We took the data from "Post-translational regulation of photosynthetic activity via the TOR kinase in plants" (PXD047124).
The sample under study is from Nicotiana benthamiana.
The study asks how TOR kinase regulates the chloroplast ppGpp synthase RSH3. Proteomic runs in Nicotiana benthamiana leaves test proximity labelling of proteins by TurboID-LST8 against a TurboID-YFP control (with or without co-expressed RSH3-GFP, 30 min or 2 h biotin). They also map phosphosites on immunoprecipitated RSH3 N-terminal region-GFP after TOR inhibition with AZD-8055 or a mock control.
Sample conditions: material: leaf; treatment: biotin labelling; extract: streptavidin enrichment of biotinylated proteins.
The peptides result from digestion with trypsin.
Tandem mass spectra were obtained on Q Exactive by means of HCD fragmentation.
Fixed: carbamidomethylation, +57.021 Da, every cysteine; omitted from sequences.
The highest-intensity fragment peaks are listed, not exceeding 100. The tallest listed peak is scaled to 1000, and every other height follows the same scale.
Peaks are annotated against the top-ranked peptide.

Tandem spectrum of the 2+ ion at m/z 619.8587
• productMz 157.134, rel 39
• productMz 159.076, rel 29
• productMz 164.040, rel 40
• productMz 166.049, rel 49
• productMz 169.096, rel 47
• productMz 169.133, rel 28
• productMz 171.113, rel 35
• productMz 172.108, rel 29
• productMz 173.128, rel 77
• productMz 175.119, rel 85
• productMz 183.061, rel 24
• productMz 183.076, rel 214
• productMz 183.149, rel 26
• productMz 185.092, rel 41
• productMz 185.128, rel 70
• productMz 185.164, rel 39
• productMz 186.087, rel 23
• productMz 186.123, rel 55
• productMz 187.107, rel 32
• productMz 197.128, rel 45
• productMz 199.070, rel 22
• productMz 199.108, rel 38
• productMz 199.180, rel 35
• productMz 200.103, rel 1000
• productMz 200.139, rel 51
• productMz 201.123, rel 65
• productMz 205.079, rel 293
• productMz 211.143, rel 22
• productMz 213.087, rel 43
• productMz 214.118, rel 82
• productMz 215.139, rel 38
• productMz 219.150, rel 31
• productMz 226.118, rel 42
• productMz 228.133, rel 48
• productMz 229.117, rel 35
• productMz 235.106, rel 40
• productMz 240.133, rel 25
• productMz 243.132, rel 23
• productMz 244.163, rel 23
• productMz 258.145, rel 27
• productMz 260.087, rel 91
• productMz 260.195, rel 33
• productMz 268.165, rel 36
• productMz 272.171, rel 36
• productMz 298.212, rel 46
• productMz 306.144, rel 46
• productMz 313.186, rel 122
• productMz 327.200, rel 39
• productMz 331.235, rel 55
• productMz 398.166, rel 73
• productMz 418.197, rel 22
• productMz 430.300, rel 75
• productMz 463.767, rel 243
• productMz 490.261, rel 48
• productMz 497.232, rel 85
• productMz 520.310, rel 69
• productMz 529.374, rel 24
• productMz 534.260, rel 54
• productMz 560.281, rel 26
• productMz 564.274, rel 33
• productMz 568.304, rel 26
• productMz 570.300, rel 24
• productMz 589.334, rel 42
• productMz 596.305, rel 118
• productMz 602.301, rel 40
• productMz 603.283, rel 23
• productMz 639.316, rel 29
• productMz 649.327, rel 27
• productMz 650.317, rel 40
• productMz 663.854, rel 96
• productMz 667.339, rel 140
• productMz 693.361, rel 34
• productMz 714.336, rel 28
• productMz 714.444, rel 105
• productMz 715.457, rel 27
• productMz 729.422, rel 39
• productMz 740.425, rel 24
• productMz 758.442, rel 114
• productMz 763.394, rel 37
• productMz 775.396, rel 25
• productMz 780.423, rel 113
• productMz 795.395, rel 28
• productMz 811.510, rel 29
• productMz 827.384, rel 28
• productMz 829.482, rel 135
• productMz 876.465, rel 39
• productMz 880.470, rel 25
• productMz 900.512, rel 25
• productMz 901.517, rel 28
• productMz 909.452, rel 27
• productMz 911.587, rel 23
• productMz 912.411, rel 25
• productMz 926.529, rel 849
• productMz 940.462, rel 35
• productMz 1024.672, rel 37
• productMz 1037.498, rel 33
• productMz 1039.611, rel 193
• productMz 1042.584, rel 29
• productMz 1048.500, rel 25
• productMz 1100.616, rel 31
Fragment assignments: 200.10 (b2); 926.53 (y9); 463.77 (y9²⁺); 183.08 (b2-NH3); 1039.61 (y10); 829.48 (y8); 313.19 (b3); 596.31 (internal-PDGQVV); 714.44 (y7); 497.23 (internal-PDGQV); 430.30 (y4); 398.17 (internal-PDGQ); 185.13 (internal-AI); 520.31 (y10²⁺); 331.24 (y3); 200.14 (internal-QV-CO); 228.13 (internal-QV); 213.09 (internal-PD); 185.09 (internal-PD-CO); 157.13 (internal-AI-CO); 327.20 (internal-QVV); 171.11 (internal-VA); 564.27 (b6-H2O); 260.20 (y2); 172.11 (a2); 183.15 (internal-LP-CO); 529.37 (y5); 186.09 (internal-GQ); 211.14 (internal-LP)
Leading candidate: AQLPDGQVVAIK
Reliability: very high, 99%
Cleavages seen: 8 of 11; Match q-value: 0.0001; Order not shown by the fragments: A1-Q2, G6-Q7, I11-K12